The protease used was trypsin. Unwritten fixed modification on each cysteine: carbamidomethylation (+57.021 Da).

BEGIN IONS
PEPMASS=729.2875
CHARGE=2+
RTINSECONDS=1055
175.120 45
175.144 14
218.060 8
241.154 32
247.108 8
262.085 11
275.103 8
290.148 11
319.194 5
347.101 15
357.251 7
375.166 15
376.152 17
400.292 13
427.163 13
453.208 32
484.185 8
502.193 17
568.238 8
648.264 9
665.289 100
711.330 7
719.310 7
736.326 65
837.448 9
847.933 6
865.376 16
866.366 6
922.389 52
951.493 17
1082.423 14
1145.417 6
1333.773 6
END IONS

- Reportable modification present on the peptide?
  Yes, record cyclisation to pyroglutamate on the N-terminus.

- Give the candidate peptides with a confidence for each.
  #1 (pyro)-QYTCGEAPDYDR, probability 0.99

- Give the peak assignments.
  175.12 = y1 | 218.06 = int CG | 247.11 = a2 | 262.09 = int TC | 275.10 = b2 | 290.15 = y2 | 347.10 = int CGE | 376.15 = b3 | 453.21 = y3 | 568.24 = y4 | 648.26 = y5-NH3 | 665.29 = y5 | 719.31 = y6-NH3 | 736.33 = y6 | 865.38 = y7 | 922.39 = y8 | 1082.42 = y9

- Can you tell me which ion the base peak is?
  m/z 665.289, ion y5, the last 5 residues (PDYDR), charge 1+.

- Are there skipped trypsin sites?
  The peptide contains none.